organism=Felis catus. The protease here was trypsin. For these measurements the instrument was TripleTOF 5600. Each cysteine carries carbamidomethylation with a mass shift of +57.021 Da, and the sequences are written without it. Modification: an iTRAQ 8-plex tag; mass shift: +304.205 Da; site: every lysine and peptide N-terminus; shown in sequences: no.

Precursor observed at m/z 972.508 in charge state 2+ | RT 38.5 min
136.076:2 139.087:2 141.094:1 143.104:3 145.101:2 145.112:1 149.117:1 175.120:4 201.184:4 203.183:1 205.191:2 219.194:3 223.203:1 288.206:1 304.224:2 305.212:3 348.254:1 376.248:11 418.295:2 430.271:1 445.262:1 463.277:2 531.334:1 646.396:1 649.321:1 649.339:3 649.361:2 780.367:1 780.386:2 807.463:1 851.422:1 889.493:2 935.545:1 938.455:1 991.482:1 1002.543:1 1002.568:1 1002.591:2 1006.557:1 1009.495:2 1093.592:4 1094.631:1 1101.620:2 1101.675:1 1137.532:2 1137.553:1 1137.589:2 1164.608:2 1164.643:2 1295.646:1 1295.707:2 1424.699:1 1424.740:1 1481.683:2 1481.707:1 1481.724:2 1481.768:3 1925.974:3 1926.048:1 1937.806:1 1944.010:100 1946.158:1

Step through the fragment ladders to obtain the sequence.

For precursor m/z 972.508 and charge 2+: neutral mass 1943.001 Da.

The y-ion series, read from the C-terminus, with a start of 19.018 (water plus a proton):
y1 175.120: +156.102 = R
y2 288.206: +113.086 = L/I
y4 430.271: +142.065 = tentatively A + A
y5 531.334: +101.063 = T
y7 807.463: +276.129 = possibly E + F, or L/I + Y (order not shown)
y9 1006.557: +199.094 = possibly A + Q (order not shown)
y10 1093.592: +87.035 = S
y11 1164.643: +71.051 = A
y13 1424.740: +260.097 = possibly E + M, or P + Y (order not shown)
Difference between MH+ and the last y ion: 519.27 = a stretch that the mass alone does not identify

In the b series, reading runs from the N-terminus and begins at a proton (1.007):
b1 376.248: +375.241 = A with the terminal +304.21
b2 463.277: +87.029 = S
b 649.339: +186.062 = possibly W, or A + D, or E + G (order not shown)
b 780.386: +131.047 = M
b 851.422: +71.036 = A
b 938.455: +87.033 = S
b 1009.495: +71.040 = A
b 1137.553: +128.058 = Q

The complement of y 1424.740 lies 57.00 from b 463.277: G
The complement of y 1424.740 lies 129.06 from b 649.339: E

Result: ASGEMASAQ{276.129}T{142.065}LR, incomplete where a mass is shown. L stands for leucine or isoleucine, which have the same mass.

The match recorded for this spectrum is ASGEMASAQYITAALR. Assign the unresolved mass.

276.129: YI, 276.147 by calculation
142.065: AA, 142.074 by calculation
Calculated mass 1943.009 Da; observed 1943.001 Da.

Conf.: 99%
Assignments:
175.120 y1
288.206 y2
430.271 y4
531.334 y5
807.463 y7
935.545 y8
1006.557 y9
1093.592 y10
1164.643 y11
1424.740 y13
1481.724 y14
376.248 b1
463.277 b2
649.339 b4
780.386 b5
851.422 b6
938.455 b7
1009.495 b8
1137.553 b9
991.482 b8-H2O
348.254 a1
1944.010 parent
136.076 immonium Y
305.212 intact tag